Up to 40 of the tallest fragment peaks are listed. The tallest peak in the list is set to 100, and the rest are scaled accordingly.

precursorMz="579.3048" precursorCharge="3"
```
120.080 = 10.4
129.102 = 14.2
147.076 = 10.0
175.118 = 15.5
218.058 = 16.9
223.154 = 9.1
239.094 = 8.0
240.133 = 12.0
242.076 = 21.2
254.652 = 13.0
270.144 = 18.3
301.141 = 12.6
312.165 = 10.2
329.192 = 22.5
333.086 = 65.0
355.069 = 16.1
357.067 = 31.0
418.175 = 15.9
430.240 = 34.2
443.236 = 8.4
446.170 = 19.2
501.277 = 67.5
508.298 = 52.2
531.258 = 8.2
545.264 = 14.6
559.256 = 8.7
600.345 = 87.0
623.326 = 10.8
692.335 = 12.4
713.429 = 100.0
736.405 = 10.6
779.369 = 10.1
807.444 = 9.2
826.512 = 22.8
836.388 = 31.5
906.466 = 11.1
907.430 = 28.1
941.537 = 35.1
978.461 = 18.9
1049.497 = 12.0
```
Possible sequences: {"EKIDAAATEALDPHVR": 0.90}
Chemical formula: C74H122N22O26 | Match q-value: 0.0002 | Observed mass: 1734.893 Da | Order not fixed by the main ion series: E1-E9, P13-V15
Ions assigned: 175.12 (y1); 508.30 (y4); 254.65 (y4(2+)); 623.33 (y5); 312.17 (y5(2+)); 736.41 (y6); 807.44 (y7); 240.13 (b2-H2O); 270.14 (b5-H2O(2+))

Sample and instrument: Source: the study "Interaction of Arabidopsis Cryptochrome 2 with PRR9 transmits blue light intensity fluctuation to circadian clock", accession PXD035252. Derived from Arabidopsis thaliana. Experimental condition: genotype: PRR9:PRR9-GFP transgenic; material: seedlings; treatment: blue light 40 µmol m-2 s-1; time: 5 h blue light from ZT0 (ZT5); medium: MS medium with 3% sucrose; extract: GFP-Trap immunoprecipitation of PRR9-GFP, on-bead trypsin digest. Peptides were generated by digestion with trypsin. How were the spectra acquired? On Orbitrap Fusion Lumos, using HCD.